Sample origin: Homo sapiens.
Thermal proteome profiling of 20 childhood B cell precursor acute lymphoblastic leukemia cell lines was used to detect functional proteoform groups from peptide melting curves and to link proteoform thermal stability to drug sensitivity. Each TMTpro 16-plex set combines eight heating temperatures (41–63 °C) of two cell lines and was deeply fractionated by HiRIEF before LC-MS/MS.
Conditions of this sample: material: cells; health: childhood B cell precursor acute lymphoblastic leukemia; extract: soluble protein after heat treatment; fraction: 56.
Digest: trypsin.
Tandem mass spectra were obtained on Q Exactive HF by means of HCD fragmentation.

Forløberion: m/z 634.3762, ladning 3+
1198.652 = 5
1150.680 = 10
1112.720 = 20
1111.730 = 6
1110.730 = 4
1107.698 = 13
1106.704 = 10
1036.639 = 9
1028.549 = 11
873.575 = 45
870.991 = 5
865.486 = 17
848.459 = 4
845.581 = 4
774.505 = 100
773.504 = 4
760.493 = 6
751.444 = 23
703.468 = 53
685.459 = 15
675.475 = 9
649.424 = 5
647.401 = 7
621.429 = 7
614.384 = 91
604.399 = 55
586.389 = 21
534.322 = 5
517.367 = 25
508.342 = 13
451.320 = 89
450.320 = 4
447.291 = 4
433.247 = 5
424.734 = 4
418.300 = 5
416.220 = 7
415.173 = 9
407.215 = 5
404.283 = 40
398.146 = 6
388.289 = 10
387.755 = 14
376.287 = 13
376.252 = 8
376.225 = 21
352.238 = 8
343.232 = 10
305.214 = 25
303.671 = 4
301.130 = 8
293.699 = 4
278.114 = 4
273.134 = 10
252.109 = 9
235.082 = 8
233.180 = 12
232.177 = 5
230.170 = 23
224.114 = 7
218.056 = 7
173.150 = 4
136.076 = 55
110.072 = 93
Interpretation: [+304.2071]-VLSVAVYNHYK[+304.2071] (prob. 99%)
Elemental formula: C77[13C]14H143N17[15N]4O22
Theoretical neutral mass: 1900.1068 Da
Error: +0.0 ppm
Bonds covered: 10 of 10
Protein: ATP-dependent clpX-like chaperone, mitochondrial (CLPX, O76031)
Protein positions: 189-199
Organism: Homo sapiens
Neutral mass: 1900.107 Da
Residues the ladder does not order: none
Labelled peaks:
imm(H) 110.072
imm(Y) 136.076
int. NH-CO 224.114
int. NH 252.109
int. HY-CO 273.134
int. YN 278.114
int. HY 301.130
cleaved tag 305.214
y3^2 376.225
a1 376.287
b1 404.283
int. YNH 415.173
y4-NH3^2 424.734
y4^2 433.247
y1 451.320
b2 517.367
b3-H2O 586.389
b3 604.399
y2 614.384
a4 675.475
b4-H2O 685.459
b4 703.468
y3 751.444
b5 774.505
a6 845.581
y4-NH3 848.459
y4 865.486
b6 873.575
y5 1028.549
b7 1036.639
b8 1150.680
y7 1198.652